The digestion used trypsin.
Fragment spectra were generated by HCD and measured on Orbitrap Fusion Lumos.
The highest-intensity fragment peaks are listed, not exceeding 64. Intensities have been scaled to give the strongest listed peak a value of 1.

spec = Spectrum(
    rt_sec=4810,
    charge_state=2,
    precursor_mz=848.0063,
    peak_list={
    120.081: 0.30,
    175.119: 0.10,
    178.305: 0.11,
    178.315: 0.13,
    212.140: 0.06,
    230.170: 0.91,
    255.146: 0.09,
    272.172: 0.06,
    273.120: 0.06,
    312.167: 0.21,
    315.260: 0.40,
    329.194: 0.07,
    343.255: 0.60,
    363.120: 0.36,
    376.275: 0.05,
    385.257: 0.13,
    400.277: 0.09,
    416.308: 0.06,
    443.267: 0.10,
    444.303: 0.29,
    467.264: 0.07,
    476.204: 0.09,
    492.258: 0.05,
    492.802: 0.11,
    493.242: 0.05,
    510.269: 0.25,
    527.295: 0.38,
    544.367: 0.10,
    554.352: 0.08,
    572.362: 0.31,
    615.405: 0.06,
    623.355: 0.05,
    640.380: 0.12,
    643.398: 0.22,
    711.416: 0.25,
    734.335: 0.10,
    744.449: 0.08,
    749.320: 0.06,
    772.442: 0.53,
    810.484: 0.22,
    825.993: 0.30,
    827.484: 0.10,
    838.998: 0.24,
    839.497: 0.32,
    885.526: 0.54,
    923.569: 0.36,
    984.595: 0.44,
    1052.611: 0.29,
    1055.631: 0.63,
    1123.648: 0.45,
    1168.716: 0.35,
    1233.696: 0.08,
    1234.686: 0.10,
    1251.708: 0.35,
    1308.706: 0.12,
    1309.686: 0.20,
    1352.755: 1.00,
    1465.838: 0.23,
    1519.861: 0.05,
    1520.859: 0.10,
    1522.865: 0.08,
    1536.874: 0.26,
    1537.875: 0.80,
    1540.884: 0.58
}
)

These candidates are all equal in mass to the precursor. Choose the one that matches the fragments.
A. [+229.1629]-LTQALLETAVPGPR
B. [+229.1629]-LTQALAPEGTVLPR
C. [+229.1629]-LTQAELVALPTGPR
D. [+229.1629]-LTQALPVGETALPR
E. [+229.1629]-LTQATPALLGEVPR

C: [+229.1629]-LTQAELVALPTGPR. The counts of b and y ions that match are 12 for A, 12 for B, 21 for C, 12 for D and 12 for E.

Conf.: almost certain
Annotated peaks: y1 175.119, whole tag 230.170, y2-NH3 255.146, y2 272.172, y3-NH3 312.167, a1 315.260, y3 329.194, b1 343.255, a2 416.308, b2 444.303, y5-NH3 510.269, y5 527.295, a3 544.367, b3-H2O 554.352, b3 572.362, a4 615.405, y6-NH3 623.355, y6 640.380, b4 643.398, y7 711.416, a5 744.449, b5 772.442, y8 810.484, precursor-H2O 2+ 838.998, precursor-NH3 2+ 839.497, b6 885.526, y9 923.569, b7 984.595, y10 1052.611, b8 1055.631, y11 1123.648, b9 1168.716, y12-H2O 1233.696, y12-NH3 1234.686, y12 1251.708, y13 1352.755